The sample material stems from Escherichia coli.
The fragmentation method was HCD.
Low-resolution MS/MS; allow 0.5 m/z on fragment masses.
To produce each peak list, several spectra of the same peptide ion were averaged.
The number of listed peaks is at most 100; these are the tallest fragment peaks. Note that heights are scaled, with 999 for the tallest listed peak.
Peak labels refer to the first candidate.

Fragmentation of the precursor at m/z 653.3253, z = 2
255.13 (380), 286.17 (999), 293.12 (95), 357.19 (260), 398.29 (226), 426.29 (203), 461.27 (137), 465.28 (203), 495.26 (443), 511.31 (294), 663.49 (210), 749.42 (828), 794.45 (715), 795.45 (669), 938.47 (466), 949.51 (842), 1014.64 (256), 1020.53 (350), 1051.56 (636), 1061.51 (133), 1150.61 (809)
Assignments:
255.13: y2
749.42: y6
949.51: y8
1020.53: y9
286.17: b3
357.19: b4
938.47: b9
1051.56: b10
1150.61: b11
465.28: y4-18
426.29: b5-18
Match: GLDASIEHDIVH (confidence 99%)
PTMs: none
Elemental formula: C56H88N16O20
Cleavages seen: 6 of 11
Species: Escherichia coli
Order taken from the database: G1-D3, S5-I6, E7-D9